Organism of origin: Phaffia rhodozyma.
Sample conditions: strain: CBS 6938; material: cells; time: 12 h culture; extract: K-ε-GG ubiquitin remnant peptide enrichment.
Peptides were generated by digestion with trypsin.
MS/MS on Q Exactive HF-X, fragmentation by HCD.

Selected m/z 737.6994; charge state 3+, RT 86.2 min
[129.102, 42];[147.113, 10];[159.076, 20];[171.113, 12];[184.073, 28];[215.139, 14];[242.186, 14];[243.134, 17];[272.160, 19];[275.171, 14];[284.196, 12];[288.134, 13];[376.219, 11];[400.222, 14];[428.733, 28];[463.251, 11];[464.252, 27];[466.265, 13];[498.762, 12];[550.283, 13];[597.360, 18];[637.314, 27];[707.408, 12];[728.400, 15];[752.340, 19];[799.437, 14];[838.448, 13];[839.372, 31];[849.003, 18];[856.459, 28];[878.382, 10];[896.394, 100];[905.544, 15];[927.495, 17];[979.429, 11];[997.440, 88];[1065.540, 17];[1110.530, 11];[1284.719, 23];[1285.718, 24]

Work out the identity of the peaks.
147.113 → y1 +K
275.171 → y3 +GA
376.219 → y4 +T
463.251 → y5 +S
550.283 → y6 +S
637.314 → y7 +S
752.340 → y8 +D
839.372 → y9 +S
896.394 → y10 +G
997.440 → y11 +T
1110.530 → y12 +L
597.360 → b6
728.400 → b7 +M
799.437 → b8 +A
856.459 → b9 +G
927.495 → b10 +A
129.102 → y1-H2O
878.382 → y10-H2O
979.429 → y11-H2O
466.265 → b5-H2O
838.448 → b9-H2O
171.113 → a2
159.076 → int. AS
215.139 → int. LT
272.160 → int. LTG

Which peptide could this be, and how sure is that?
1) TPVSVLMAGASSLTGSDSSSTGAK [0.98]